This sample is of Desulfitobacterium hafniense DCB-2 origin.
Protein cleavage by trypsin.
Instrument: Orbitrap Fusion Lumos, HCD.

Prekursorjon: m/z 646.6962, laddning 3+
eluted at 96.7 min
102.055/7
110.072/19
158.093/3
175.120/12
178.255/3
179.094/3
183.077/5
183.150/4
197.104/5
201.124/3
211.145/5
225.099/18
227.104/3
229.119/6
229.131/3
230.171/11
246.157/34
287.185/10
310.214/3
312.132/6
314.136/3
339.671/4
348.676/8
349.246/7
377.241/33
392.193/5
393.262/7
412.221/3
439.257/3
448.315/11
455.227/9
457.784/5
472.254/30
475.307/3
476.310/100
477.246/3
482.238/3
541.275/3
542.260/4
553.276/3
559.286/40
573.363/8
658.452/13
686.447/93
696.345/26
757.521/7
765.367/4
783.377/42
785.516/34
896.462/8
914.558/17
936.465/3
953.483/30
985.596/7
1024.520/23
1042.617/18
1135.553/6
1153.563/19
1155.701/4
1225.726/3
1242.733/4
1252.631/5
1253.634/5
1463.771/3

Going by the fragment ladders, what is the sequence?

The precursor is at m/z 646.6962, its charge is 3+, and its neutral mass is 1937.067 Da.

The y ladder begins at 19.018 (water plus a proton) and is read from the C-terminus:
y1 175.120: +156.102 = R
y2 246.157: +71.037 = A
y4 472.254: +226.097 = a gap, perhaps E + P
y5 559.286: +87.032 = S
y6 696.345: +137.059 = H
y7 783.377: +87.032 = S
y8 896.462: +113.085 = L/I
y9 953.483: +57.021 = G
y10 1024.520: +71.037 = A
y11 1153.563: +129.043 = E
y12 1252.631: +99.068 = V
The last y ion falls 685.44 short of MH+, which corresponds to residues left unassigned

b series | from N-terminus | start H+ (1.007):
b1 377.241: +376.234 = F with the terminal +229.16
b2 476.310: +99.069 = V
b3 573.363: +97.053 = P
b4 686.447: +113.084 = L/I
b5 785.516: +99.069 = V
b6 914.558: +129.042 = E
b7 985.596: +71.038 = A
b8 1042.617: +57.021 = G
b9 1155.701: +113.084 = L/I
b10 1242.733: +87.032 = S

These steps get as far as [+229.1629]-FVPLVEAGLSHS<226.097>AR, leaving the gaps open. Any L could be I.

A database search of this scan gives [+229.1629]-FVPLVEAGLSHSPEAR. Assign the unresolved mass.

- PE: calculated 226.095, observed 226.097
Total: 1937.057 Da calculated, 1937.067 Da from the precursor.

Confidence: secure
Matched peaks: y1 +R (175.12); y2 +A (246.16); y4 +PE (472.25); y5 +S (559.29); y6 +H (696.35); y6++ (348.68); y7 +S (783.38); y7++ (392.19); y8 +L (896.46); y9 +G (953.48); y9++ (477.25); y10 +A (1024.52); y11 +E (1153.56); y12 +V (1252.63); b1 +[+229.1629]-F (377.24); b2 +V (476.31); b3 +P (573.36); b4 +L (686.45); b5 +V (785.52); b6 +E (914.56); b7 +A (985.60); b8 +G (1042.62); b9 +L (1155.70); b10 +S (1242.73); y1-NH3 (158.09); y2-NH3 (229.13); y4-NH3 (455.23); y5-H2O (541.28); y5-NH3 (542.26); y6-H2O++ (339.67); y7-H2O (765.37); y9-NH3 (936.47); y11-H2O (1135.55); a1 (349.25); a2 (448.32); a4 (658.45); a5 (757.52); int. PL-CO (183.15); int. SH-CO (197.10); int. LS (201.12); int. PL (211.15); int. SH (225.10); int. PE (227.10); int. VE (229.12); int. VPL (310.21); int. SHS (312.13); int. SPE (314.14); int. PLVE (439.26); Imm-E (102.06); Imm-H (110.07); whole tag (230.17); y12 iso1 (1253.63)